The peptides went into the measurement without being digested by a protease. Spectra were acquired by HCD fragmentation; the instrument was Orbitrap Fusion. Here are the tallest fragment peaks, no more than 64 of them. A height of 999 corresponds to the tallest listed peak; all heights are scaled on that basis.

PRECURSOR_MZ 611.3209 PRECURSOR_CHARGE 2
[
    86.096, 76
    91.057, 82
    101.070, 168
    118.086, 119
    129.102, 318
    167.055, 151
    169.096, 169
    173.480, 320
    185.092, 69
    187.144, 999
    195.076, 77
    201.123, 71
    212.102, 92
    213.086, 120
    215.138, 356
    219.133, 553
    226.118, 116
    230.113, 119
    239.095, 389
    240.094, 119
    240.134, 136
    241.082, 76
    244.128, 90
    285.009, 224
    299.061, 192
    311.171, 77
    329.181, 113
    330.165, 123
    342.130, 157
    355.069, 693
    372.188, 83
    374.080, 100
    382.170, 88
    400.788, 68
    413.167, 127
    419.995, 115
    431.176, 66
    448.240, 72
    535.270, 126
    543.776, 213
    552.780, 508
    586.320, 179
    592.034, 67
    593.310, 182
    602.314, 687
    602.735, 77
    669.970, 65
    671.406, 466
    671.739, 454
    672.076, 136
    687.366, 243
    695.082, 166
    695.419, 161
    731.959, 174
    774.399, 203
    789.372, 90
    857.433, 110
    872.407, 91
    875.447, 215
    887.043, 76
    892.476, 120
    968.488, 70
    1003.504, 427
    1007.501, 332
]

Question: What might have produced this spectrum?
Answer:
1. TLDKQTSTQTV	firm, 99%

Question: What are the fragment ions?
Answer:
- 118.09: y1
- 219.13: y2
- 448.24: y4
- 535.27: y5
- 892.48: y8
- 1007.50: y9
- 215.14: b2
- 330.17: b3
- 586.32: b5
- 687.37: b6
- 774.40: b7
- 875.45: b8
- 1003.50: b9
- 552.78: b10^2
- 201.12: y2-18
- 329.18: y3-18
- 857.43: b8-18
- 543.78: b10-18^2
- 187.14: a2
- 602.31: p-18^2
- 212.10: internal-QT-18
- 230.11: internal-QT
- 244.13: internal-DK
- 372.19: internal-DKQ
- 86.10: immonium L/I
- 101.07: immonium Q

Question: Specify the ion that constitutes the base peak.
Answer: Assignment for m/z 187.144: a2, i.e. the first 2 residues (TL), charge 1+, minus CO.